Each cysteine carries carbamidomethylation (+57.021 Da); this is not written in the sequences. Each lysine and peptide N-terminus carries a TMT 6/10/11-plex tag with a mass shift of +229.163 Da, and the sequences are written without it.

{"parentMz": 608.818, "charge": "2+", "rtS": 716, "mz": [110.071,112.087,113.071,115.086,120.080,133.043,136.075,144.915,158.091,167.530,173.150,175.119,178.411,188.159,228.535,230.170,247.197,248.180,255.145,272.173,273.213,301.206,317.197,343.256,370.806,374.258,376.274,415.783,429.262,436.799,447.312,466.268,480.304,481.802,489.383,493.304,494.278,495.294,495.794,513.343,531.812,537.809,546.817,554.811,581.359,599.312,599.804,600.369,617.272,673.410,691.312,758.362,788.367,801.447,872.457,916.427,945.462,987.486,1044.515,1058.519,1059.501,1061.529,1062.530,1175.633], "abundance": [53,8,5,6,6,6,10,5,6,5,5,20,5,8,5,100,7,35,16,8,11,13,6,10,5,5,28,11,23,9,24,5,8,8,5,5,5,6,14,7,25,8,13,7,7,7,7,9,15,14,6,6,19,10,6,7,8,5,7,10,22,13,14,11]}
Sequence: AQPGW[+31.9898]GSPR
Conf.: 85%
Competing matches: none found
Mods: dioxidation on W5
Calculated monoisotopic mass: 1215.6199 Da
Explained intensity: 34%
Bond coverage: 5 of 8
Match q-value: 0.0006
Source protein: Latent-transforming growth factor beta-binding protein 2 (LTBP2, Q14767)
Order not fixed by the main ion series: G4-S7
Marked peaks:
112.09,imm R-NH3
158.09,y1-NH3
175.12,y1
230.17,whole tag
255.15,y2-NH3
272.17,y2
273.21,a1
301.21,b1
429.26,b2
599.80,prec-H2O^2
617.27,y5-NH3
691.31,y6
788.37,y7
916.43,y8
945.46,b7

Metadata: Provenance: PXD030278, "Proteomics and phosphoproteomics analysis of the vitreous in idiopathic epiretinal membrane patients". This one is from Homo sapiens. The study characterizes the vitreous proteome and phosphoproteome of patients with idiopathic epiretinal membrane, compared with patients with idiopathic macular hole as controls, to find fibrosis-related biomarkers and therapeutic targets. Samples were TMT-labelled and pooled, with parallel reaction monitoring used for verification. The sample: material: vitreous humor. Proteins were digested with trypsin. Fragmentation by HCD; spectra measured on Orbitrap Exploris 480.